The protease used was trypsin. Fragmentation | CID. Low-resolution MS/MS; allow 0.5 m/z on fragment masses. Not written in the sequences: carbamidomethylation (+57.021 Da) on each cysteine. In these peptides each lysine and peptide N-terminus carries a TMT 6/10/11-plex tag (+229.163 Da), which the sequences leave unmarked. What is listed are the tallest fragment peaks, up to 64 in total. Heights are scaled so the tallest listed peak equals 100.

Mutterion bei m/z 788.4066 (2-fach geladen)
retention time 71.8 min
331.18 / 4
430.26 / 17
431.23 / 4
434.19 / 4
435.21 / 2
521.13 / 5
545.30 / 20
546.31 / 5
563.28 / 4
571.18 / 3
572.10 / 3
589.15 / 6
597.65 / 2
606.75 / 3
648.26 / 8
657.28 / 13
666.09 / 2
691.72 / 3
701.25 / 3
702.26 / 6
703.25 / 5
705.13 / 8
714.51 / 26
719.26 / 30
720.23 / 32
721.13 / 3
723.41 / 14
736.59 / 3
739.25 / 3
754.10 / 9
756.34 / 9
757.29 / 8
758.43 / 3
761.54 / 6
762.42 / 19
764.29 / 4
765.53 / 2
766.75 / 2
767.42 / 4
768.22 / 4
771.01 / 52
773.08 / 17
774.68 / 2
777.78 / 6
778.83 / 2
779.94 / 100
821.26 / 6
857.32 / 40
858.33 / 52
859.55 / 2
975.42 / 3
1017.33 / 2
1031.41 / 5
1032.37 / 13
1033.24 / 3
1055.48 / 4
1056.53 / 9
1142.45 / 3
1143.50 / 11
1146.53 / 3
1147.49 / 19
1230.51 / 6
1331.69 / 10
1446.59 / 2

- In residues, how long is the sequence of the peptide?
  Residues: 13.

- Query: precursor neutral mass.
  Take the m/z, subtract 1.00728, multiply what remains by 2, and you get 1574.799 Da.

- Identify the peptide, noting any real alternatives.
  TVDPNTPTSSTNL
Probability: 99%

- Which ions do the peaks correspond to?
  b6 at 857.32; y7 at 719.26; b3 at 545.30; b2 at 430.26; b5 at 756.34; y7-NH3 at 702.26; y5 at 521.13; b3 13C at 546.31; y10 at 1031.41; b2 13C at 431.23; b8 at 1055.48; b1 at 331.18; y4 at 434.19; b9 at 1142.45; y7-H2O at 701.25; b5-NH3 at 739.25; y11 at 1146.53